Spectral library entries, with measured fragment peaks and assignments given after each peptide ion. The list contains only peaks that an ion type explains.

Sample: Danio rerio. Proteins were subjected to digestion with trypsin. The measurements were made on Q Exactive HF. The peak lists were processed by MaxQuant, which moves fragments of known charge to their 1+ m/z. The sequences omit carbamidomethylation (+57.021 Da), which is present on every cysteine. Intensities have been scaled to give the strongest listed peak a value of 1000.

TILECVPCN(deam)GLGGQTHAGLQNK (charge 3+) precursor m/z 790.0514
(171.1127,19) int(GL)
(187.1446,220) a(2)
(215.1395,163) b(2)
(230.0956,22) int(PC-CO)
(243.1342,51) int(LE)
(258.0903,53) int(PC)
(261.1552,23) y(2)
(272.0698,18) int(EC-H2O)
(290.0804,21) int(EC)
(328.2237,35) b(3)
(373.1181,55) int(PCN(deam))
(403.1650,105) int(LEC)
(559.3156,40) y(5)
(630.3605,31) y(6)
(640.8426,33) y(13)^2
(698.3573,53) y(14)^2
(778.3682,61) y(15)^2
(1053.5242,27) y(10)
(1110.5616,70) y(11)
(1280.6652,108) y(13)
(1377.6656,18) y(14)-H2O
(1395.7015,61) y(14)
(1396.6941,69) y(14)+i
(1634.7650,89) y(16)-H2O
(1652.7806,1000) y(16)
(1751.8479,56) y(17)
(1911.8798,21) y(18)
Est. probability: 0.98